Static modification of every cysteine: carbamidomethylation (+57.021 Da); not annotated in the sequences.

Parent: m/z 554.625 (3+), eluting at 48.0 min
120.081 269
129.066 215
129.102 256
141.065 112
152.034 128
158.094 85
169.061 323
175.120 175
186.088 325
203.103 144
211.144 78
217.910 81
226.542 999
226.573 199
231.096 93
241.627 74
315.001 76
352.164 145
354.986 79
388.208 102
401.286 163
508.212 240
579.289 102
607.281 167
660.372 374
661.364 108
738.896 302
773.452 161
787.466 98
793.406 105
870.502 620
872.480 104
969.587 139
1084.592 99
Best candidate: GQPGTHDVPLGSDILR
Reliability: very strong, 99%
Mods: none
Monoisotopic mass: 1660.8533 Da
Matched intensity: 47%
Bonds covered: 8 of 15
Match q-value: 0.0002
Peak identities:
a2: 158.094
b2-NH3: 169.061
y1: 175.120
b2: 186.088
PL internal: 211.144
HDV internal: 352.164
y3: 401.286
PGTHDV internal: 607.281
y6: 660.372
y14++: 738.896
y7: 773.452
y8: 870.502
y9: 969.587
y10: 1084.592

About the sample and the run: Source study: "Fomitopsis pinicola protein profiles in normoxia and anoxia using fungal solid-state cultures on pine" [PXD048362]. Species sampled: Fomitopsis pinicola. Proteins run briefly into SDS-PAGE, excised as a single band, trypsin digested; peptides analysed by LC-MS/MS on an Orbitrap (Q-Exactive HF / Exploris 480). Cleaved with trypsin. Spectrometer: Orbitrap Exploris 480.